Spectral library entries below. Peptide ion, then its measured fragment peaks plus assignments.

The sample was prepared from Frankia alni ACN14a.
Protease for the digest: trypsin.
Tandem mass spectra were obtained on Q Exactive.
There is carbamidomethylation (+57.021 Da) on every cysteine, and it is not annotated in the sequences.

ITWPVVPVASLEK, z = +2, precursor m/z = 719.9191
102.055 1 = imm(E),
110.071 2,
120.081 3,
129.102 3 = y1-H2O+,
130.065 4,
132.081 3,
147.113 2 = y1+,
157.134 1,
159.092 100 = imm(W),
169.134 13,
170.060 9,
171.113 2 = int(VA),
175.119 4,
183.150 1,
185.128 2,
185.165 2,
187.088 4,
187.144 6 = a2+,
197.129 29 = b2-H2O+,
201.124 2 = int(SL),
211.144 1,
215.139 6 = b2+,
254.150 2,
260.139 3 = int(TW-CO),
268.166 4 = int(PVA),
270.124 4 = int(TW-H2O),
284.139 2 = int(WP),
288.134 3 = int(TW),
296.197 13 = int(PVV),
310.213 2,
338.188 3,
355.197 3 = int(PVAS),
366.180 2,
367.234 2 = int(VPVA),
372.219 3 = y7++,
379.236 2,
381.248 2,
383.207 12 = b3-H2O+,
389.240 1 = y3+,
450.272 3,
465.252 2,
468.283 2 = int(PVASL),
476.271 6 = y4+,
482.278 2 = int(WPVV),
492.316 2 = int(PVVPV),
519.814 8 = y10++,
535.278 2,
547.310 7 = y5+,
563.354 2 = int(PVVPVA),
597.327 5 = int(PVASLE),
604.341 3 = y11-NH3++,
612.853 3 = y11++,
646.373 2 = y6+,
650.392 2,
725.425 2 = y7-H2O+,
743.430 54 = y7+,
763.479 1,
832.484 1,
842.499 15 = y8+,
892.512 2,
941.570 8 = y9+,
955.571 11,
1038.620 48 = y10+,
1224.698 3 = y11+
Estimated probability: 99%

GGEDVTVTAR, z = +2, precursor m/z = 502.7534
70.066 14,
72.082 15 = imm(V),
84.045 5 = imm(E-H2O),
84.081 12,
86.097 24,
87.056 9 = a2+,
91.058 5,
102.056 28 = imm(E),
110.072 14,
112.087 12 = imm(R-NH3),
115.051 30 = b2+,
129.103 20,
130.050 6,
136.076 7,
147.113 6,
149.045 11,
157.109 7 = y1-H2O+,
157.133 5,
158.092 11 = y1-NH3+,
167.056 23,
175.119 73 = y1+,
187.071 6 = int(GE),
187.108 9 = int(DV-CO),
201.123 4 = int(VT),
215.102 6 = int(DV),
216.098 5 = a3+,
227.067 7 = int(ED-H2O),
239.095 6,
244.093 16 = b3+,
245.076 14 = int(ED),
246.156 9 = y2+,
260.139 9,
271.177 17,
272.175 4,
281.052 8,
288.133 7,
298.138 8,
299.062 55,
302.097 5 = int(GED),
330.176 6 = y3-NH3+,
341.107 8 = b4-H2O+,
344.977 14,
347.204 20 = y3+,
359.029 9,
359.119 25 = b4+,
387.271 12,
412.181 6,
413.167 5,
415.037 16,
430.192 10 = a5+,
446.273 23 = y4+,
458.186 5 = b5+,
480.265 5,
484.319 5,
485.290 9,
493.273 4,
493.774 15,
494.260 14,
547.320 100 = y5+,
636.342 6,
646.390 30 = y6+,
647.385 6,
699.385 5,
761.414 33 = y7+
Estimated probability: 99%